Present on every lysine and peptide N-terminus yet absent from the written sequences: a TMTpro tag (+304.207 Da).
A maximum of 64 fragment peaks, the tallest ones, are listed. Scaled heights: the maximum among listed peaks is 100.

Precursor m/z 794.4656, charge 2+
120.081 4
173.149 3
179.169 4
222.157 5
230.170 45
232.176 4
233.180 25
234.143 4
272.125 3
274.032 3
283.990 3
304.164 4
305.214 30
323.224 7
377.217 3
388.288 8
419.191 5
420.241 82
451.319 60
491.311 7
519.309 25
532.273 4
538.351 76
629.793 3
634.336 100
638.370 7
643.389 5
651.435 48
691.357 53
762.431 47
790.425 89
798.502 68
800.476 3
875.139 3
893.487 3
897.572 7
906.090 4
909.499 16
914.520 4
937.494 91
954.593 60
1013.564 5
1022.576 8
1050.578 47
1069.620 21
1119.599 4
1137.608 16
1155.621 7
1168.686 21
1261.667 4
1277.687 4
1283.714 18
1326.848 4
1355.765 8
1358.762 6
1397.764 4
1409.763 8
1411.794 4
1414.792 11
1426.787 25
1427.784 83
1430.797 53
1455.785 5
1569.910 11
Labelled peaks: [(451.319, "y1"), (538.351, "y2"), (651.435, "y3"), (798.502, "y4"), (897.572, "y5"), (954.593, "y6"), (1069.620, "y7"), (1168.686, "y8"), (420.241, "b1"), (519.309, "b2"), (634.336, "b3"), (691.357, "b4"), (790.425, "b5"), (937.494, "b6"), (1050.578, "b7"), (1137.608, "b8"), (1119.599, "b8-H2O"), (491.311, "a2"), (762.431, "a5"), (909.499, "a6"), (1022.576, "a7"), (272.125, "internal-VDG"), (304.164, "internal-GVF"), (419.191, "internal-DGVF"), (120.081, "imm F"), (305.214, "cleaved tag")]
Leading candidate: DVDGVFLSK (prob. 0.99)
Modifications: only the fixed ones
Molecular formula: C60[13C]14H120N12[15N]4O21
Explained intensity: 71%

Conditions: In terms of species, the sample is from Mus musculus. Conditions of this sample: strain: C57BL/6J; genotype: wild type; mixed in run: ages 6, 15, 24 and 30 months. The proteins underwent trypsin digestion. Mass spectrometer: Orbitrap Fusion Lumos.